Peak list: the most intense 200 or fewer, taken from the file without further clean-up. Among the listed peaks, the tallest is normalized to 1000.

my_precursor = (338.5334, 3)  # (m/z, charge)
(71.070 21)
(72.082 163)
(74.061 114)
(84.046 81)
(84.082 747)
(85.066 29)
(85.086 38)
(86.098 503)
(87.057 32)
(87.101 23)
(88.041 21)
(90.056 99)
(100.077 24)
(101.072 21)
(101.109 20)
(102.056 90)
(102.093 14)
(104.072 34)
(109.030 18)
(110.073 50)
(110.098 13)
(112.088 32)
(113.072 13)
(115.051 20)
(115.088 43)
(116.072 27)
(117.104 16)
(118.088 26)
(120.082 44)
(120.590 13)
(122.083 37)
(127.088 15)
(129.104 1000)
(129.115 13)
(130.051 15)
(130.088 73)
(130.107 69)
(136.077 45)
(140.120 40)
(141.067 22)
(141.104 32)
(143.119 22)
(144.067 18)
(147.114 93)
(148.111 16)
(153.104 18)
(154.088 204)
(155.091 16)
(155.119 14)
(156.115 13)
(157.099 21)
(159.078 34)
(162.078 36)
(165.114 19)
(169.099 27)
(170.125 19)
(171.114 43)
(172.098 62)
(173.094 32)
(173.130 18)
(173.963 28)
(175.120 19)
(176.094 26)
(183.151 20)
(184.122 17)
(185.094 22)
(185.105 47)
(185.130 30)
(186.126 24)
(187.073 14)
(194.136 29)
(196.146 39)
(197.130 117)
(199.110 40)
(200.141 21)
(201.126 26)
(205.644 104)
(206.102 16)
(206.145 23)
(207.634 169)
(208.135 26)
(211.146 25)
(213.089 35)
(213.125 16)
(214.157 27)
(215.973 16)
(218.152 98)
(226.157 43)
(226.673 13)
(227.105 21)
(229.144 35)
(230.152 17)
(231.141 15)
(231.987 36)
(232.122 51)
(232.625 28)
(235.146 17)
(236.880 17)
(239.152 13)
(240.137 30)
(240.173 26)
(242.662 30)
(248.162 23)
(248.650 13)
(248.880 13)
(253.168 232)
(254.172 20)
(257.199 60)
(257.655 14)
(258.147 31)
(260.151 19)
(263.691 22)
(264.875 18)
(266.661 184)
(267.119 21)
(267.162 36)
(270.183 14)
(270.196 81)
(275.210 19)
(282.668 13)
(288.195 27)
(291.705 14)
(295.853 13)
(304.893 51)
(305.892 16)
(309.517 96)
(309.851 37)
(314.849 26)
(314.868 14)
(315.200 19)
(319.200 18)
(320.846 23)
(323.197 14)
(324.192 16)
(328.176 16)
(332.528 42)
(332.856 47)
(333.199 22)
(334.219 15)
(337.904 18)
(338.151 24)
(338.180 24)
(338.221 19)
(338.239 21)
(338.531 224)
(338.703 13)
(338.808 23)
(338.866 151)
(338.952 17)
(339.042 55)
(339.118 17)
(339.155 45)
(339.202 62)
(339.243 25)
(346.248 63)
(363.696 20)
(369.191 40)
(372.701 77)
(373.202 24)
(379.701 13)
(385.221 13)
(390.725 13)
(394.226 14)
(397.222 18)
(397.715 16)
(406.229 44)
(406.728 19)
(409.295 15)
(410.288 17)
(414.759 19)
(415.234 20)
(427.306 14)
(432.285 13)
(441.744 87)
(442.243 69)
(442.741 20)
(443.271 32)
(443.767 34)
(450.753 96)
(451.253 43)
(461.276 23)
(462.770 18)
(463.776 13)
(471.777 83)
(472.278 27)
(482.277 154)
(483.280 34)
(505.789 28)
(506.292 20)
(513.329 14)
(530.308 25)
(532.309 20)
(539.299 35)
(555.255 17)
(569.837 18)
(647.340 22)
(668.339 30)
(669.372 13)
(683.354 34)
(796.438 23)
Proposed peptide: IRPDGEKKA 0.99
Modified residues: none
Chemical formula: C43H76N14O14
Monoisotopic mass: 1012.5665 Da
Intensity explained: 41%
Bonds covered: 8 of 8
Species: Homo sapiens
Assignments: imm. K-NH3 at 84.082 | imm. L/I at 86.098 | b2-NH3 at 253.168 | prec(3+) at 338.531 | y5(2+) at 266.661 | b4 at 482.277 | prec(3+) 13C at 338.866 | y1 at 90.056 | y2 at 218.152 | y8(2+) at 450.753 | imm. E at 102.056 | y8-H2O(2+) at 441.744 | imm. E-H2O at 84.046 | b2 at 270.196 | y7(2+) at 372.701 | y8-H2O(2+) 13C at 442.243 | y3 at 346.248 | prec-NH3(3+) at 332.856 | y8(2+) 13C at 451.253 | prec-H2O(3+) at 332.528 | RPD internal at 369.191 | imm. K-NH3 13C at 85.086 | y5(2+) 13C at 267.162 | b5 at 539.299 | y4-H2O(2+) at 229.144 | b4 13C at 483.280 | imm. R-NH3 at 112.088 | GEKK internal at 443.271 | y5-NH3(2+) at 258.147 | b6 at 668.339 | y2-NH3 at 201.126 | y7(2+) 13C at 373.202 | b7 at 796.438 | imm. L/I 13C at 87.101 | y6 at 647.340 | y2-H2O at 200.141 | imm. D at 88.041 | y8-H2O(2+) 13C2 at 442.741 | y7-H2O(2+) at 363.696 | imm. K at 101.109 | y5 at 532.309 | b2-NH3 13C at 254.172 | y3-NH3(2+) at 165.114 | b3-H2O(2+) at 175.120 | b8(2+) at 462.770 | b2-NH3(2+) at 127.088 | y5-H2O(2+) at 257.655 | imm. R at 129.115

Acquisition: Source species: Homo sapiens. The sample: strain: HAP1; material: cultured cells; extract: HLA class I immunopeptides (W6/32 immunoprecipitation). Digestion: none; peptides measured without protease treatment. Acquisition details: instrument Q Exactive HF, fragmentation HCD.